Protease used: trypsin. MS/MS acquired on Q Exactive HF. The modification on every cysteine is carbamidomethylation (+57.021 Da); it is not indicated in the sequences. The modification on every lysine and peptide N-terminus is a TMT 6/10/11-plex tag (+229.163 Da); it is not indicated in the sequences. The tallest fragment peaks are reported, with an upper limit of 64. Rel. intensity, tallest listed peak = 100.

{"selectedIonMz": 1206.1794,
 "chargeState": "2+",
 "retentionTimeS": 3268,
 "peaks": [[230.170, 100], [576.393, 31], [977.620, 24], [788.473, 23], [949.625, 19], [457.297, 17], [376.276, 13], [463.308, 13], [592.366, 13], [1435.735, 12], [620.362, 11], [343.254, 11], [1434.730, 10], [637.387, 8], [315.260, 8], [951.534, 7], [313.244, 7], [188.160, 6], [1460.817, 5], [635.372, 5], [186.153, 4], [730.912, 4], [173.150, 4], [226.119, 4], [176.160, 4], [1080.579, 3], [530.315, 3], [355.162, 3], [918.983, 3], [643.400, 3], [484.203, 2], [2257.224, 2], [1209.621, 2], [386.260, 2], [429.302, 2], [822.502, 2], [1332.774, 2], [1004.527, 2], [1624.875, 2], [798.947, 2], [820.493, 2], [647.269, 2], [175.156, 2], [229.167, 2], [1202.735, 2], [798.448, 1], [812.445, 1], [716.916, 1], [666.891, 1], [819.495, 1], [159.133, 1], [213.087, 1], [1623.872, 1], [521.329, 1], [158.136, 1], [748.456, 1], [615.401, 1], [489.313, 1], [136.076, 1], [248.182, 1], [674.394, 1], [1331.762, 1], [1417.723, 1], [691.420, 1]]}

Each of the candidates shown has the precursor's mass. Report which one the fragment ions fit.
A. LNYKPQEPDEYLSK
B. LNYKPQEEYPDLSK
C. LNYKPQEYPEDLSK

LNYKPQEEYPDLSK, choice B.

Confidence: 0.99
Peak identities: 136.076 -> Imm-Y; 213.087 -> internal-PD; 226.119 -> internal-PQ; 230.170 -> intact tag; 315.260 -> a(1); 343.254 -> b(1); 355.162 -> internal-PQE; 376.276 -> y(1); 429.302 -> a(2); 457.297 -> b(2); 463.308 -> y(2); 484.203 -> internal-PQEE; 521.329 -> internal-YK; 576.393 -> y(3); 592.366 -> a(3); 620.362 -> b(3); 635.372 -> internal-NYK; 647.269 -> internal-PQEEY; 674.394 -> y(4)-17; 691.420 -> y(4); 730.912 -> b(8)^2+; 788.473 -> y(5); 812.445 -> b(9)^2+; 949.625 -> a(4); 951.534 -> y(6); 977.620 -> b(4); 1080.579 -> y(7); 1202.735 -> b(6); 1209.621 -> y(8); 1331.762 -> b(7); 1434.730 -> y(10); 1435.735 -> y(10) iso1; 1460.817 -> b(8); 1623.872 -> b(9); 1624.875 -> b(9) iso1